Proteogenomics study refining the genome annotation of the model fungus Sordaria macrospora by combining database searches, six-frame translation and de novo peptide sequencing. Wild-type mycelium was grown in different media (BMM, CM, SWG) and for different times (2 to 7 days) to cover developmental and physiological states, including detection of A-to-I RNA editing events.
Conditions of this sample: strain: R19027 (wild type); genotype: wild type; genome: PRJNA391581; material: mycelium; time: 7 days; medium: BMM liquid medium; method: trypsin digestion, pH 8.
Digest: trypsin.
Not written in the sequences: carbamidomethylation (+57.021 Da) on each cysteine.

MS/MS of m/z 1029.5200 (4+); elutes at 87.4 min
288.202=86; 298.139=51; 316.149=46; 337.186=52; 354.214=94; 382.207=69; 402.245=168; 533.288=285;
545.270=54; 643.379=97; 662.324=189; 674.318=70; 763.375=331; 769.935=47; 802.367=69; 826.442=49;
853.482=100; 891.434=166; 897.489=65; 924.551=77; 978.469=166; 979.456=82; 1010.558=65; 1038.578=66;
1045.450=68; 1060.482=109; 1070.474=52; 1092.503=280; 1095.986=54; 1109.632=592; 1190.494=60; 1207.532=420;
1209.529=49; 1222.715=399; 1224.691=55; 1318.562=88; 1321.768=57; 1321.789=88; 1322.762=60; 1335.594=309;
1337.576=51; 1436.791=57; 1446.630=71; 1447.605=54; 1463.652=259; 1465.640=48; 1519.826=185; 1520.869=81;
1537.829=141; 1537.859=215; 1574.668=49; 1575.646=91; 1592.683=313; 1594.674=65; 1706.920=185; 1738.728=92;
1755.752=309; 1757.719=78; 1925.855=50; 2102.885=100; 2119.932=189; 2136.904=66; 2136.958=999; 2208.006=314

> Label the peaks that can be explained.
y18 (2136.958), b12 (1109.632), y10 (1207.532), b13 (1222.715), y6 (763.375), y19 (2208.006), y13 (1592.683), y14 (1755.752), y11 (1335.594), y4 (533.288), y9 (1092.503), y12 (1463.652), b16 (1537.859), y5 (662.324), y18-NH3 (2119.932), b16-H2O (1519.826), b17-NH3 (1706.920), y3 (402.245), y7 (891.434), y8 (978.469), y18-NH3^2+ (1060.482), b7 (643.379), y14-NH3 (1738.728), y13-NH3 (1575.646), y11-NH3 (1318.562), b14 (1321.789), y2 (288.202), b10 (924.551), y12-NH3 (1446.630), int. PNGLYE (674.318), int. PNGL (382.207), b11 (1038.578), y10-NH3 (1190.494), b15 (1436.791), int. PNGLY (545.270), y19-NH3^2+ (1095.986), int. VDT-H2O (298.139), y16 (1925.855), y13-H2O (1574.668), int. VDT (316.149)

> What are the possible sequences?
VLSTGGKPIANAIVDTWLAAPNGLYEQQDNSQTEMNLR
Confidence in the match: very strong, 99%

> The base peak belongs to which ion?
Peak m/z 2136.958 -> y18: the last 18 residues (PNGLYEQQDNSQTEMNLR), charge 1+.

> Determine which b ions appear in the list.
b7, b10, b11, b12, b13, b14, b15 and b16.

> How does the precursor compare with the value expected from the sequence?
Using the theoretical m/z of 1029.5180, one obtains an error of +1.9 ppm.